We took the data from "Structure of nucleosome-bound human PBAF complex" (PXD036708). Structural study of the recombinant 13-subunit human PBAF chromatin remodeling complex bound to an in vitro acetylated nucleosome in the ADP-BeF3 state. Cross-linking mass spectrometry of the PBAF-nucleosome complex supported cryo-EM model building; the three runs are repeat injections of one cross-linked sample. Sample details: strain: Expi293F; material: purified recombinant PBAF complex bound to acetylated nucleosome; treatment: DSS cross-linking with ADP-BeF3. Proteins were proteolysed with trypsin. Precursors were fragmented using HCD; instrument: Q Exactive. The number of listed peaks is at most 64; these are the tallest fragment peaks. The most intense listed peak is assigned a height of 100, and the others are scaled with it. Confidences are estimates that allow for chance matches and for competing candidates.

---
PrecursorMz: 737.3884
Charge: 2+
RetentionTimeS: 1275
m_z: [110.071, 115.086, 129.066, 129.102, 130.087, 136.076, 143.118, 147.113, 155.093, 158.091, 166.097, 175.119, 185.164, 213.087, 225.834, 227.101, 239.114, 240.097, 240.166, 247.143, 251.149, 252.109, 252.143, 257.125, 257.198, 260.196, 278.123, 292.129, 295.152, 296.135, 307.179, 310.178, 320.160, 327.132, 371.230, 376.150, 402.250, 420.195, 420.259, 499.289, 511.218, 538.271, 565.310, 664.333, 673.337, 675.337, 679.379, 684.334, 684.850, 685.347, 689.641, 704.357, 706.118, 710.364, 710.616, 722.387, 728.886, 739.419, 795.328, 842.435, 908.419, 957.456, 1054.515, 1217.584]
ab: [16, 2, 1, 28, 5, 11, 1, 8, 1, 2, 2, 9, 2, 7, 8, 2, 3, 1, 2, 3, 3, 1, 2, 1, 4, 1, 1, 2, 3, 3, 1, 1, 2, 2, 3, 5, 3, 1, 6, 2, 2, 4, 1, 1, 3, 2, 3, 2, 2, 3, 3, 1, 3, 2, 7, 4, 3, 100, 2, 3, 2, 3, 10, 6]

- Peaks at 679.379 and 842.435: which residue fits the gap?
  The gap is 163.056, which matches tyrosine (Y), residue mass 163.063.

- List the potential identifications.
  1) KKYPDYYQQIK, probability 0.99

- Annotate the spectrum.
  147.113: y1
260.196: y2
679.379: y5
842.435: y6
957.456: y7
1054.515: y8
1217.584: y9
673.337: y10²⁺
257.198: b2
420.259: b3
664.333: b10²⁺
129.102: y1-H2O
130.087: y1-NH3
371.230: y3-NH3
499.289: y4-NH3
240.166: b2-NH3
402.250: b3-H2O
728.886: p-NH3²⁺
376.150: int(YPD)
795.328: int(PDYYQQ)
136.076: Imm-Y

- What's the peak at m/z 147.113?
  The signal at m/z 147.113 corresponds to y1, namely the last residue (K), charge 1+.

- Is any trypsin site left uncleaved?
  The chain stayed uncut after K1 and K2, which makes 2.

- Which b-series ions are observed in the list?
  b2, b3 and b10.

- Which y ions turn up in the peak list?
  y1, y2, y5, y6, y7, y8, y9 and y10.